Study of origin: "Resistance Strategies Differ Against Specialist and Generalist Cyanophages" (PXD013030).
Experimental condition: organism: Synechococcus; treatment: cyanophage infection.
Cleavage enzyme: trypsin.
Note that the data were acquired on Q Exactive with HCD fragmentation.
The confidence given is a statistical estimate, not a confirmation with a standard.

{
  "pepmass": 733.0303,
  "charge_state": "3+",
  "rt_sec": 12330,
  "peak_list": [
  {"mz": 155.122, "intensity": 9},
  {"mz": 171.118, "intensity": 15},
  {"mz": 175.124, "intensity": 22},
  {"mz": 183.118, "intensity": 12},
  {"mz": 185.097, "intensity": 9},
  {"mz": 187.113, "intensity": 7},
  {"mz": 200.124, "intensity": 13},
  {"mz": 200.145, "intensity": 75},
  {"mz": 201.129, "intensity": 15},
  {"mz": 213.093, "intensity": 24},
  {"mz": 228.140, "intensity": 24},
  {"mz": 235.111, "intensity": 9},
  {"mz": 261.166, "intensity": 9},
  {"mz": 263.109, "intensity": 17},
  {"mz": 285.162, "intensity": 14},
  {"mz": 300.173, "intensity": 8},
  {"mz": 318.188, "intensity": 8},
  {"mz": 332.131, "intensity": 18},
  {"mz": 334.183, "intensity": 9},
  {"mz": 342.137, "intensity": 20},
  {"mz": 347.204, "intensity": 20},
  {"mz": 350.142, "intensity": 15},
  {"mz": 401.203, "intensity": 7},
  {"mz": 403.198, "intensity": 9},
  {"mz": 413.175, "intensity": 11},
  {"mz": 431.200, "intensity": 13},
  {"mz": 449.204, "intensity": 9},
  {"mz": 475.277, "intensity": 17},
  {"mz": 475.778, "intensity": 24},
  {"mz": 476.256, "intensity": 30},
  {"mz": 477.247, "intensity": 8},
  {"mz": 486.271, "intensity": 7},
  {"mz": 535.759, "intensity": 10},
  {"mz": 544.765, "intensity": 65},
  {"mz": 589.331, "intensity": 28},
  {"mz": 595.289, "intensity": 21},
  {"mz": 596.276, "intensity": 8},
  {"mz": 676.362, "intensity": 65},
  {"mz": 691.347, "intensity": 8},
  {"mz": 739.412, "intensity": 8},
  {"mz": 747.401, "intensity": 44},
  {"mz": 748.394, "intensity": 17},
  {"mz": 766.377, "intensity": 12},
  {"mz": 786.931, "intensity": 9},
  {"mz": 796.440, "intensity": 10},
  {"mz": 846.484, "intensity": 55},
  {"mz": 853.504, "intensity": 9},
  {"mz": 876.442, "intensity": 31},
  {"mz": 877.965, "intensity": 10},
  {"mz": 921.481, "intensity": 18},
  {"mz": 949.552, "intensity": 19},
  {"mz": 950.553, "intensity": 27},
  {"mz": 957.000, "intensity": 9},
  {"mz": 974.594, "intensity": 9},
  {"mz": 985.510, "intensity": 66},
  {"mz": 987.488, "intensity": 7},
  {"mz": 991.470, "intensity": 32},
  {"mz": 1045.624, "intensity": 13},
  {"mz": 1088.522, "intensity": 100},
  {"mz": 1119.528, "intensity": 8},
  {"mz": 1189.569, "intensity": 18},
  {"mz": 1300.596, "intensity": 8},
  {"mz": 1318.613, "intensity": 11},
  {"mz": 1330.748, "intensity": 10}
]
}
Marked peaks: 235.111 is a2, 347.204 is y3, 401.203 is internal-GIET, 449.204 is b4, 535.759 is y10-H2O(2+), 544.765 is y10(2+), 589.331 is y5, 595.289 is y11(2+), 596.276 is b5, 676.362 is y6, 691.347 is b6-H2O, 747.401 is y7, 766.377 is b7, 876.442 is y8, 991.470 is y9, 1088.522 is y10, 1189.569 is y11, 1300.596 is y12-H2O, 1318.613 is y12
Plausible peptides:
  FDSVFLGIETPDEASLETAR (0.99)
Chemical formula: C97H149N23O35 | Calculated mass: 2196.0586 Da | Mass error: +4.7 ppm | Intensity explained: 40% | Bonds covered: 12 of 19 | Precursor neutral mass: 2196.069 Da